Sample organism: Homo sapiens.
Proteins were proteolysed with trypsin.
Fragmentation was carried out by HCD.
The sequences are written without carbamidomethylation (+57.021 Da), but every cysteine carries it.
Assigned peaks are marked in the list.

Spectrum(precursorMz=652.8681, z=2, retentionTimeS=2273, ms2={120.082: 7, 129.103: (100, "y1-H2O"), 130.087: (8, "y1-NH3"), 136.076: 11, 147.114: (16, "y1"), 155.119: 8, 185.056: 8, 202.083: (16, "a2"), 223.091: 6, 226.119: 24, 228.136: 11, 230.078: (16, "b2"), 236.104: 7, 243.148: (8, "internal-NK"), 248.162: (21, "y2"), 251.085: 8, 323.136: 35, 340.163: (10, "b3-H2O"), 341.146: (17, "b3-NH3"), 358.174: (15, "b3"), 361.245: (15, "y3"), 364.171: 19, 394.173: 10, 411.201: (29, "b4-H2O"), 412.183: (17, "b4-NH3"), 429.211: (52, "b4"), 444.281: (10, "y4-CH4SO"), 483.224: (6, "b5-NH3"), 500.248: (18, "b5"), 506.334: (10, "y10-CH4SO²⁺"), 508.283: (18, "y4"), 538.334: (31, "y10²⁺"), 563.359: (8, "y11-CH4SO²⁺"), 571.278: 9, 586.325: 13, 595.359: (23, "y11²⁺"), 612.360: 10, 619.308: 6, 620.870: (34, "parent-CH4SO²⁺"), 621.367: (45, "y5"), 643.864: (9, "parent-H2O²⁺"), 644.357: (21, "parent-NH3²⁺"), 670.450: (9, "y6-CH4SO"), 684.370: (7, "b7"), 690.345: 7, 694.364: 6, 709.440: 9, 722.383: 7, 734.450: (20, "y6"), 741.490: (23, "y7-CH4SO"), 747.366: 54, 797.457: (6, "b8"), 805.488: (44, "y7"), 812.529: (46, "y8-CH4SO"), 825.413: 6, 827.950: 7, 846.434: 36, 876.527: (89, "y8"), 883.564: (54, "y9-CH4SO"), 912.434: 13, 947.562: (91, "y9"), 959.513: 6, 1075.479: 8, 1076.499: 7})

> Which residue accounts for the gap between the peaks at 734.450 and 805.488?
The spacing comes out at 71.038. That corresponds to alanine (A), residue mass 71.037.

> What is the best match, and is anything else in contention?
DNKAAALLM(ox)LTK
Chance of being right: 99%
Alternative assignments: none

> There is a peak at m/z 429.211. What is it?
m/z: 429.211 | Ion: b4 | Description: the first 4 residues (DNKA), charge 1+

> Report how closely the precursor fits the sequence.
The theoretical value, m/z 652.8658, yields a relative error of +3.6 ppm.

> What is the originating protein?
Cyclin-D1-binding protein 1 (CCNDBP1, O95273), residues 168 to 179.